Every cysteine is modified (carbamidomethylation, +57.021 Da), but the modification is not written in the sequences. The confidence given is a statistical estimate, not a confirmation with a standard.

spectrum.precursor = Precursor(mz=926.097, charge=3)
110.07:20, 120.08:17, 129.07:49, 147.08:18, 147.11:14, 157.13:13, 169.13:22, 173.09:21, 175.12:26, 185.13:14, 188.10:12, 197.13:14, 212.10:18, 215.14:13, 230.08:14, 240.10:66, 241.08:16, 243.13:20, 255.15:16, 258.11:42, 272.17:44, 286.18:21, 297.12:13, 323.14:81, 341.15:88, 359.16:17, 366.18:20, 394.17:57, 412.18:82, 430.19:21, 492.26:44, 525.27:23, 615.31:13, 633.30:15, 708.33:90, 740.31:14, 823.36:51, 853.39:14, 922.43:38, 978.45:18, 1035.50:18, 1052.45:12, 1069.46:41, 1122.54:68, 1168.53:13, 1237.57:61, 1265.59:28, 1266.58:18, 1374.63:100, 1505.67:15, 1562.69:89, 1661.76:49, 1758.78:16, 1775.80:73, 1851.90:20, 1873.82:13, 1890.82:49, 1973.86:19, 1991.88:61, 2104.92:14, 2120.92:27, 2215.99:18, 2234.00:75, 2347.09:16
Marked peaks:
  110.07 imm. H
  157.13 internal-AI-28
  173.09 internal-TA
  175.12 y(1)
  185.13 internal-AI
  215.14 internal-LE-28
  230.08 internal-N(+0.98)N
  240.10 b(2)-18
  241.08 b(2)-17
  243.13 internal-LE
  255.15 y(2)-17
  258.11 b(2)
  272.17 y(2)
  286.18 internal-TAI
  341.15 b(3)-18
  359.16 b(3)
  412.18 y(7)^2
  430.19 b(4)
  492.26 y(4)
  525.27 b(5)-18
  708.33 y(6)
  823.36 y(7)
  922.43 y(8)
  1035.50 y(9)
  1052.45 y(19)-17^2
  1122.54 y(10)
  1237.57 y(11)
  1374.63 y(12)
  1505.67 y(13)
  1562.69 y(14)
  1661.76 y(15)
  1758.78 y(16)-17
  1775.80 y(16)
  1873.82 y(17)-17
  1890.82 y(17)
  1973.86 y(18)-18
  1991.88 y(18)
  2120.92 y(19)
  2215.99 y(20)-18
  2234.00 y(20)
  2347.09 y(21)
Putative peptide: EQTAILETN(+0.98)NVGMHDSLVDSEGYPR
Assignment confidence: tentative, 50%
Not ruled out: EQTAILETNN(+0.98)VGMHDSLVDSEGYPR (tentative, 45%)
Too few site-determining ions to place the modification firmly.

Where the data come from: Organisms in this study: Spodoptera frugiperda and Trichoplusia ni. Recorded for this sample: strain: Sf21; material: cells; extract: tryptic peptides, high pH reversed-phase prefractionated; method: MaxQuant Andromeda peak list, HCD FTMS. Digest: trypsin. Multiply charged fragments may be listed at their singly charged m/z, since the data were charge-deconvoluted.